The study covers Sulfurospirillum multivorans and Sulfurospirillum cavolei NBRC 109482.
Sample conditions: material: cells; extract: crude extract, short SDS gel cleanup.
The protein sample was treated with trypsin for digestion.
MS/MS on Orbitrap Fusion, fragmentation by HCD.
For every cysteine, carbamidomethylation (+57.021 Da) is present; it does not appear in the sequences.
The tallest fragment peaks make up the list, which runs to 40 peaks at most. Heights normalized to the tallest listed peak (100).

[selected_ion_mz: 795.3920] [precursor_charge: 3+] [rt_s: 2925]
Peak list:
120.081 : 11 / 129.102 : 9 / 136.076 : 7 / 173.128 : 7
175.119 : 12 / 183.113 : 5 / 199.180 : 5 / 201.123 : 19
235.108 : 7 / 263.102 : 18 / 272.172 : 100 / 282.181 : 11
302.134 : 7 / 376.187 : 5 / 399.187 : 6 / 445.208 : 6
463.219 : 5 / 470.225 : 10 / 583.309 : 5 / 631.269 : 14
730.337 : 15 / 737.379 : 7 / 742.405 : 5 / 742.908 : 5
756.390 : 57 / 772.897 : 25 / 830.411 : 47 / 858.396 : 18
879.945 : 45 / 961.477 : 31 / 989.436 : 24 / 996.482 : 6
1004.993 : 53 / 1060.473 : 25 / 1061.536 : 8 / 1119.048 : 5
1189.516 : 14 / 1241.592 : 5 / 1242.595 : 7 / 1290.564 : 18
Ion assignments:
  1004.993 y17²⁺
  830.411 y14²⁺
  879.945 y15²⁺
  961.477 y16²⁺
  772.897 y13²⁺
  263.102 b2
  175.119 y1
  120.081 imm(F)
  1061.536 y18²⁺
  136.076 imm(Y)
  235.108 a2
  737.379 y12²⁺
  445.208 b4-H2O
  996.482 y17-NH3²⁺
  463.219 b4
  1119.048 y19²⁺
  376.187 b3
Proposed peptide: FDISYVDANNEHARPVMLHR
Reliability: 90%
Formula: C104H158N32O31S | Mass error: +2.1 ppm | Intensity explained: 43% | Backbone bonds with an ion: 9 of 19 | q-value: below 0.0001 | Organism: Sulfurospirillum multivorans | Measured neutral mass: 2383.154 Da | Residues the ladder does not order: N9-H19
Probable second peptide in the scan: ISVTEAMQVEDDPR (2+, m/z 795.38): b2 201.123, y2 272.172, y5 631.269, y6 730.337, y7 858.396, y8 989.436, y9 1060.473, y10 1189.516, y11 1290.564